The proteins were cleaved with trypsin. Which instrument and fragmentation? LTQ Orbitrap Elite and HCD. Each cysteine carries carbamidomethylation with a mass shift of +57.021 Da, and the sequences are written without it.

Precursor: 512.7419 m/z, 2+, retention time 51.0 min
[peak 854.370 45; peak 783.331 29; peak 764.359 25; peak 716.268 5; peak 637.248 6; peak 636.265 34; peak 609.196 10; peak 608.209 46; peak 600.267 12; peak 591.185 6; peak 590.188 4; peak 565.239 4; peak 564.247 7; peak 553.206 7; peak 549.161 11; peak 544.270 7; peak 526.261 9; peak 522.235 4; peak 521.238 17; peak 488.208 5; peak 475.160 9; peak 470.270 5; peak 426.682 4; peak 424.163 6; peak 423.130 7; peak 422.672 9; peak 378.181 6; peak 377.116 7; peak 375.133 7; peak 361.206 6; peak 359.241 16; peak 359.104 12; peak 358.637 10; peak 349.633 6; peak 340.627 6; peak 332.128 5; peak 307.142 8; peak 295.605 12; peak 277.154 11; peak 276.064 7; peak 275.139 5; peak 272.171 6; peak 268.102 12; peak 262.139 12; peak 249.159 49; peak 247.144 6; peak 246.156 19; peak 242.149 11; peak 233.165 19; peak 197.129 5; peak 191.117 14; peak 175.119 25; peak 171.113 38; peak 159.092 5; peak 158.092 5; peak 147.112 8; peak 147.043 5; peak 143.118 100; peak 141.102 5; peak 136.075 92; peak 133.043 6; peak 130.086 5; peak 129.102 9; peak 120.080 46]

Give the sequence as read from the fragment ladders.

From precursor m/z 512.7419 and charge 2+, the neutral mass comes to 1023.469 Da.

The y series is read from the C-terminus and starts from water plus a proton (19.018):
y1 147.112: +128.094 = K
y2 262.139: +115.027 = D
y3 361.206: +99.067 = V
y4 521.238: +160.032 = C(+57.02)
y5 636.265: +115.027 = D
y6 783.331: +147.066 = F
y7 854.370: +71.039 = A
Spacing between the final y ion and MH+: 170.11 = maybe A + V, or G + L/I; order not shown

The b-ion series, read from the N-terminus, with a start of 1.007 (one proton):
b2 171.113: +170.106 = maybe A + V, or G + L/I; order not shown
b3 242.149: +71.036 = A

The steps fix [170.106 Da]AFDCVDK, where a mass stands for residues that they leave open.

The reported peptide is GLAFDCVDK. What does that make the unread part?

- GL: calculated 170.106, observed 170.106
The peptide's calculated mass is 1023.470 Da.

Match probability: 99%
Ion assignments: a2 143.118, F immonium 120.080, y7 854.370, b2 171.113, y5 636.265, y6 783.331, y4 521.238, y2 262.139, b3 242.149, y1-H2O 129.102, y1 147.112, int(DCV) 375.133, int(FDC) 423.130, y3 361.206, C(cam) immonium 133.043, y1-NH3 130.086